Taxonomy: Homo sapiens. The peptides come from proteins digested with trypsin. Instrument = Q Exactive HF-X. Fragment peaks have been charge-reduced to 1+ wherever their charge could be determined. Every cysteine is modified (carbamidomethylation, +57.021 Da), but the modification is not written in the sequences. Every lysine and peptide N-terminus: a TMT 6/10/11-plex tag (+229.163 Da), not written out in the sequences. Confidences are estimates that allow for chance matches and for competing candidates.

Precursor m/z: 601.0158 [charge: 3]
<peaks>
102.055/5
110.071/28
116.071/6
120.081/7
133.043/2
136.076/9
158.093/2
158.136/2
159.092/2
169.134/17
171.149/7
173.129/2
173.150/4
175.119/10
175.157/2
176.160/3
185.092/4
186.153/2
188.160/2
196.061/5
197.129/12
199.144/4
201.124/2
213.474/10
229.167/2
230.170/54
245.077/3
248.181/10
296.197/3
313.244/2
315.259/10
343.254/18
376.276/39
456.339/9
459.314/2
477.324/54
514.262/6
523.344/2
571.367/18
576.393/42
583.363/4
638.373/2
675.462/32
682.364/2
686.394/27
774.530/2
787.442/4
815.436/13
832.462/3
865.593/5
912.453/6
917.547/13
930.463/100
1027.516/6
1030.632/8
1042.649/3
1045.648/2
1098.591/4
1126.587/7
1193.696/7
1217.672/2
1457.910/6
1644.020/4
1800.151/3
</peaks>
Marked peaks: 930.463 -> b6 | 477.324 -> y2 | 230.170 -> cleaved tag | 576.393 -> y3 | 376.276 -> y1 | 675.462 -> y4 | 686.394 -> b4 | 343.254 -> b1 | 571.367 -> b3 | 169.134 -> int PV-CO | 815.436 -> b5 | 197.129 -> int PV | 315.259 -> a1 | 456.339 -> b2 | 171.149 -> int VV-CO | 1126.587 -> b8 | 912.453 -> b6-H2O | 1027.516 -> b7 | 102.055 -> E immonium | 787.442 -> a5 | 1098.591 -> a8 | 199.144 -> int VV | 245.077 -> int DE | 296.197 -> int PVV | 774.530 -> y5 | 201.124 -> int VT | 173.129 -> int VT-CO | 459.314 -> y2-H2O
Top candidate: LLN[Deamidated]DEDPVVVTK, very high
Molecular formula: C75[13C]8H139N15[15N]2O26
Calculated mass: 1800.0286 Da
Mass error: -1.7 ppm
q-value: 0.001
Protein match: Junction plakoglobin (JUP, P14923)
Neutral mass: 1800.026 Da
Residues whose order the peaks leave open: none